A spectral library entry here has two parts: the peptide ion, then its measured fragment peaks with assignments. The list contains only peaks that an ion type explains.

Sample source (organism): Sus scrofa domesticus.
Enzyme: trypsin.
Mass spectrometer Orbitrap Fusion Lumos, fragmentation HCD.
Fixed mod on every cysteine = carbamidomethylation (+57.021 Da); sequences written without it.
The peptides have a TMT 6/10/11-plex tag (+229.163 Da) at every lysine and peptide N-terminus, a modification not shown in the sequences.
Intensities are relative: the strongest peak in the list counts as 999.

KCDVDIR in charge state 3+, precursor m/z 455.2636
158.092 68 y1-17
175.119 357 y1
230.170 298 intact tag
271.176 114 y2-17
276.065 24 internal CD
288.203 999 y2
294.218 20 b1^2+
374.233 17 b2^2+
431.747 370 b3^2+
481.281 22 b4^2+
490.160 19 internal CDVD
502.298 48 y4
538.794 174 b5^2+
Reliability: confident

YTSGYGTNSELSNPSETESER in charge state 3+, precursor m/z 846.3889
136.075 239 imm. Y
158.092 85 y1-17
175.119 478 y1
199.071 85 internal SE-18
202.082 101 internal NS
217.081 145 internal SE
230.170 999 intact tag
365.238 81 a1
391.193 182 y3
393.234 177 b1
494.281 173 b2
520.235 85 y4
581.313 227 b3
621.283 226 y5
638.334 668 b4
750.326 134 y6
773.402 410 a5
801.398 491 b5
837.358 209 y7
858.419 456 b6
916.399 101 y8-18
931.472 129 a7
934.410 699 y8
941.455 136 b7-18
959.466 245 b7
1048.454 121 y9
1073.508 161 b8
1135.484 257 y10
1248.567 90 y11
Reliability: confident

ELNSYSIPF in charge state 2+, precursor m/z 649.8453
120.081 133 imm. F
136.076 193 imm. Y
230.170 478 intact tag
263.139 999 y2
331.218 129 a1
359.213 355 b1
444.302 101 a2
472.297 285 b2
558.344 71 a3
586.340 429 b3
645.376 161 a4
655.361 141 b4-18
673.371 573 b4
808.439 315 a5
818.423 132 b5-18
836.434 394 b5
895.471 210 a6
905.455 537 b6-18
923.465 361 b6
Reliability: confident

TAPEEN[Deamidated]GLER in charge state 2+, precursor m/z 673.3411
175.119 331 y1
230.170 999 intact tag
331.217 175 b1
402.254 236 b2
474.266 577 y4
628.349 102 b4
872.418 128 b6
929.439 163 b7
944.428 147 y8
1015.465 76 y9
Reliability: confident